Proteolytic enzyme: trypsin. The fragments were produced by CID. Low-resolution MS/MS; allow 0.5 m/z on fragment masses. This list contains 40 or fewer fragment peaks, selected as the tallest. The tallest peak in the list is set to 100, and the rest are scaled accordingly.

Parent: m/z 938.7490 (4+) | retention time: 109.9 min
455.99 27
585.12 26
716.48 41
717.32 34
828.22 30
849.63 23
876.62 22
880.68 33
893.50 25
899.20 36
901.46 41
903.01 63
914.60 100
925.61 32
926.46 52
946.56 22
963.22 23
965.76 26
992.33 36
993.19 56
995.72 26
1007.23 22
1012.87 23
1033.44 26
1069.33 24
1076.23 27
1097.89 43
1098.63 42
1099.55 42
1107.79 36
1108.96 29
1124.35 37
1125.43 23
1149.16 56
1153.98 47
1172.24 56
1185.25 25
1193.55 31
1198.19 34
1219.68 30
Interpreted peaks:
ion	m/z
y6+	716.48
b23++	1198.19
y20-H2O++	1076.23
Best candidate: SEAVAQVFVHGESLQAFLIAVVVPDVESLPSWAQK selected as M+1, probability 0.30
Neutral mass: 3750.967 Da (M+1 peak)